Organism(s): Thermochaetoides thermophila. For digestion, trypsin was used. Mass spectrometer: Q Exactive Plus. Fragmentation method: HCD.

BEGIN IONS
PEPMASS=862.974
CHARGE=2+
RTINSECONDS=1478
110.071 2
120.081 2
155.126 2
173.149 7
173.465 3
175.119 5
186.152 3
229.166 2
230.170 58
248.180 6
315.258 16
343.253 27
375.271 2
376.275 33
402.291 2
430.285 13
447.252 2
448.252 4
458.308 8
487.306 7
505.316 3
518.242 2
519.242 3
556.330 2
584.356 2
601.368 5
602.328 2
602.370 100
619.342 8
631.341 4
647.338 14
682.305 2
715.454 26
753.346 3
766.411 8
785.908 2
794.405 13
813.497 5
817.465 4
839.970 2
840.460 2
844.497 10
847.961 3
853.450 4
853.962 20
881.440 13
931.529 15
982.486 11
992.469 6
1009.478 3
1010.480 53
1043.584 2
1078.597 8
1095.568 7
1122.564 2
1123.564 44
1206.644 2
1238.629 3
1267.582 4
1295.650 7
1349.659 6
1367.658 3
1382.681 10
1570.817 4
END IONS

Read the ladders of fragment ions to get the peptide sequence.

Given a precursor m/z of 862.974 and a charge of 2+, the neutral mass equals 1723.933 Da.

y ions in order from the C-terminus, measured from water plus a proton (19.018):
y1 376.275: +357.257 = K(+229.16)
y2 505.316: +129.041 = E
y3 602.370: +97.054 = P
y4 715.454: +113.084 = L/I
y5 844.497: +129.043 = E
y6 931.529: +87.032 = S
y7 1078.597: +147.068 = F
y8 1238.629: +160.032 = C(+57.02)
y9 1295.650: +57.021 = G
y10 1382.681: +87.031 = S
Last y ion to MH+: 342.26 = L/I with the terminal +229.16

Reading the b ions from the N-terminus, with a proton (1.007) as the start:
b1 343.253: +342.246 = L/I with the terminal +229.16
b2 430.285: +87.032 = S
b3 487.306: +57.021 = G
b4 647.338: +160.032 = C(+57.02)
b5 794.405: +147.067 = F
b6 881.440: +87.035 = S
b7 1010.480: +129.040 = E
b8 1123.564: +113.084 = L/I
b10 1349.659: +226.095 = a mass that would fit E + P
From the last b ion to the whole peptide (MH+ - H2O): 357.27 = K(+229.16)

So the match is (tmt)-LSGC(cam)FSELPEK(tmt), and its mass works out to 1723.922 Da. The steps do not tell L from I, so the letters chosen there are not shown by the ladders.

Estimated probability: 0.90
Ion assignments: Imm-F = 120.081, intact tag = 230.170, a1 = 315.258, b1 = 343.253, y1 = 376.275, a2 = 402.291, b2 = 430.285, b3 = 487.306, y2 = 505.316, y3-H2O = 584.356, y3 = 602.370, a4 = 619.342, b4 = 647.338, y4 = 715.454, a5 = 766.411, b5 = 794.405, y5 = 844.497, parent-H2O++ = 853.962, b6 = 881.440, y6 = 931.529, a7 = 982.486, b7-H2O = 992.469, b7 = 1010.480, y7 = 1078.597, a8 = 1095.568, b8 = 1123.564, y8 = 1238.629, y9 = 1295.650, b10 = 1349.659, y10 = 1382.681